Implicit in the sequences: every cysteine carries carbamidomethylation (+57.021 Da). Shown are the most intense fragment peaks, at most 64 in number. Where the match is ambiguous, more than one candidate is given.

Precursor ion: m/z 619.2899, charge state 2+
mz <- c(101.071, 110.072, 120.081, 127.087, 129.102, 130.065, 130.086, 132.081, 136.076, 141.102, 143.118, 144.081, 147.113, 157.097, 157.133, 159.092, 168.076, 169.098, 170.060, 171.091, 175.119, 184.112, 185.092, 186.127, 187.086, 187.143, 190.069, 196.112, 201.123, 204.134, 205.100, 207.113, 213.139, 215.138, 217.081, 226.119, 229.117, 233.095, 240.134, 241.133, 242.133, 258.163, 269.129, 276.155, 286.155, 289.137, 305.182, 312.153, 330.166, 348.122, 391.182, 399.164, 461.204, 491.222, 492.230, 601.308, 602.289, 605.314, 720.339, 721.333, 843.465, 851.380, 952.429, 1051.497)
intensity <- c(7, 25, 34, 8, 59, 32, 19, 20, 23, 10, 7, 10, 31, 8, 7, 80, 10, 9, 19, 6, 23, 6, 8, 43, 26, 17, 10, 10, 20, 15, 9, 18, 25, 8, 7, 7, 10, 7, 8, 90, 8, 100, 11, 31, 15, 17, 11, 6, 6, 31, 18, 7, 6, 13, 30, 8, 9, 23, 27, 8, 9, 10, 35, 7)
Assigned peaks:
129.10  y1-18
130.09  y1-17
147.11  y1
159.09  W immonium
258.16  a2
276.16  y2
286.16  b2
312.15  int. DLT-18
330.17  int. DLT
348.12  int. TMD
391.18  y3
461.20  int. TMDL
492.23  y4
605.31  y5
720.34  y6
851.38  y7
952.43  y8
1051.50  y9
Peptide: WVTMDLTDEK
Posterior probability: 99%
Mods: none
Mass error: -3.5 ppm
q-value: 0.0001
Protein: Glycylpeptide N-tetradecanoyltransferase (gtt-1, Q7S3C8)
Position in protein: 203-212
Protein's organism: Neurospora crassa

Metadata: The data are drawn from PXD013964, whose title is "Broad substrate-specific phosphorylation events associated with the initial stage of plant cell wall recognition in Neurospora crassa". Source species: Neurospora crassa. Experimental condition: strain: FGSC 2489; genotype: wild type; medium: Vogel's salts, pre-grown on 2% sucrose; treatment: glucomannodextrins; dose: 2 mM; time: 2 minute. Peptides were produced with trypsin as the protease. Acquired on Q Exactive.